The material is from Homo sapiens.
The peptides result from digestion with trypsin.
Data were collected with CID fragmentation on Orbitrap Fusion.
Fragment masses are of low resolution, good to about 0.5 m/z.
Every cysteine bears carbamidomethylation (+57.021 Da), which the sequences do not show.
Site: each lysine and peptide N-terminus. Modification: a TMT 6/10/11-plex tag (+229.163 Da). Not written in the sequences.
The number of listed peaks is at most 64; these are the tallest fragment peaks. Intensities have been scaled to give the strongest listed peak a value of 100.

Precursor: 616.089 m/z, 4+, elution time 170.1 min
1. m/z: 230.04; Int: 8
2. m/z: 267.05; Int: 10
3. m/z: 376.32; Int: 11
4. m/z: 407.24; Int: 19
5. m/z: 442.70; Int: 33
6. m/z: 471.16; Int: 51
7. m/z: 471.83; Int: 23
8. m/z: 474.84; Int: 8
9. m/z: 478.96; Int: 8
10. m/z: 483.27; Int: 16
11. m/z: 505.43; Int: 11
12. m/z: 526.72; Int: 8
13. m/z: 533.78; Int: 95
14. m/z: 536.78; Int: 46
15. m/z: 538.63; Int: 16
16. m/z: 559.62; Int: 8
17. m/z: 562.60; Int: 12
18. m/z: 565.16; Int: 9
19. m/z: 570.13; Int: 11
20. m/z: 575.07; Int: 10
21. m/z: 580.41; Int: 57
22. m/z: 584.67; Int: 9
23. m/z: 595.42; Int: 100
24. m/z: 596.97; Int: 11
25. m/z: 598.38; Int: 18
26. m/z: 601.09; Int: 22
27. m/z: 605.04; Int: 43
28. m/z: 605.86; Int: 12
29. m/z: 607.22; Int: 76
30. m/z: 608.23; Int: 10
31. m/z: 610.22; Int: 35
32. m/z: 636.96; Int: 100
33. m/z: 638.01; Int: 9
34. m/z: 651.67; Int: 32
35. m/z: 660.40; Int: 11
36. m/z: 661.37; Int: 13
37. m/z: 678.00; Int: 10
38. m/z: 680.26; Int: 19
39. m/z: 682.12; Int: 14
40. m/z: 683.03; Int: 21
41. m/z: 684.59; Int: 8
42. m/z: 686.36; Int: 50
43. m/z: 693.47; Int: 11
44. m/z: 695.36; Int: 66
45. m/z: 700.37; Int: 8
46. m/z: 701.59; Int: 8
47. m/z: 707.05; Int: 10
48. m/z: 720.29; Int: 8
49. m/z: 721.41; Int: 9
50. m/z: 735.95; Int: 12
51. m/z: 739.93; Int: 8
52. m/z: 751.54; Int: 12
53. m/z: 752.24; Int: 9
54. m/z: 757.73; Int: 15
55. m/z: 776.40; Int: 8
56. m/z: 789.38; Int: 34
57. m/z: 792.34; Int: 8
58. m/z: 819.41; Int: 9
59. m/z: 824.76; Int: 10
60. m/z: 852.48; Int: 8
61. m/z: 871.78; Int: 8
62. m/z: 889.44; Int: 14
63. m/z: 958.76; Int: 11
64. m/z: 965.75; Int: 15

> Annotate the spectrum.
y1 at 376.32 | y6²⁺ at 442.70 | y8²⁺ at 536.78 | y9²⁺ at 580.41 | y10²⁺ at 636.96 | y11²⁺ at 693.47 | y12²⁺ at 757.73 | y14²⁺ at 871.78 | b5 at 720.29 | b6 at 819.41 | b9²⁺ at 595.42 | b10²⁺ at 651.67 | b11²⁺ at 695.36 | b13²⁺ at 789.38 | b11-H2O²⁺ at 686.36 | b3 or y12³⁺ at 505.43

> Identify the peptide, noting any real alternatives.
GFASQVEQLISMGANVHSK
Chance of being right: 99%

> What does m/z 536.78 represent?
What appears at m/z 536.78 is y8²⁺, namely the last 8 residues (MGANVHSK), charge 2+.

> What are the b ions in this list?
b5, b6, b9, b10, b11 and b13.

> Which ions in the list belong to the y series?
y1, y6, y8, y9, y10, y11, y12 and y14.